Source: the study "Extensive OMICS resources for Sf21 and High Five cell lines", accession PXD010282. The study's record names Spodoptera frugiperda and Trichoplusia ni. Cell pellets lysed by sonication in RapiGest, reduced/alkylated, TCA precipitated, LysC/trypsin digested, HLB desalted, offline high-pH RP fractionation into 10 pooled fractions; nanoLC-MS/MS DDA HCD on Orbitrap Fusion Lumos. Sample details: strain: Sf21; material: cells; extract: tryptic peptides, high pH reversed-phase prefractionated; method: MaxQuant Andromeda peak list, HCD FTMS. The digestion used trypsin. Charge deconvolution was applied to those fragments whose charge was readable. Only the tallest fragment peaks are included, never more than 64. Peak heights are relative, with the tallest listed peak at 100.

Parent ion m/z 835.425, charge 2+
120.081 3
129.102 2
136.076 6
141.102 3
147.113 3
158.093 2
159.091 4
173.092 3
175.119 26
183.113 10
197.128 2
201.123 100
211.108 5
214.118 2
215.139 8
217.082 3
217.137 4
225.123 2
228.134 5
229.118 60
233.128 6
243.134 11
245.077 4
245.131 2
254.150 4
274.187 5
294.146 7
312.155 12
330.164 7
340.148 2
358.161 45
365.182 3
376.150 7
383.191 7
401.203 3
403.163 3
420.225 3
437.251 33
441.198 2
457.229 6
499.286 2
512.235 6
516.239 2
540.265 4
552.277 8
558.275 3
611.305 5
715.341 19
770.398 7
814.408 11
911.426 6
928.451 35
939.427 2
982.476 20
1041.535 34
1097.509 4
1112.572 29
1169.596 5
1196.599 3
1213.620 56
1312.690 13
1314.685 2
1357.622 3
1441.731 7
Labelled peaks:
  175.119 y_1 +R
  274.187 y_2 +V
  437.251 y_3 +Y
  552.277 y_4 +D
  715.341 y_5 +Y
  814.408 y_6 +V
  928.451 y_7 +N
  1041.535 y_8 +L
  1112.572 y_9 +A
  1213.620 y_10 +T
  1312.690 y_11 +V
  1441.731 y_12 +E
  229.118 b_2 +DI
  358.161 b_3 +E
  457.229 b_4 +V
  558.275 b_5 +T
  158.093 y_1-NH3
  420.225 y_3-NH3
  911.426 y_7-NH3
  1196.599 y_10-NH3
  211.108 b_2-H2O
  340.148 b_3-H2O
  540.265 b_5-H2O
  611.305 b_6-H2O
  201.123 a_2
  330.164 a_3
  173.092 internal TA
  214.118 internal NV
  215.139 internal IE-CO
  225.123 internal IE-H2O
  228.134 internal LN
  243.134 internal IE
  401.203 internal EVTA
  136.076 immonium Y
Proposed peptide: DIEVTALNVYDYVR [99%]
Formula: C75H116N18O25
Measured neutral mass: 1668.835 Da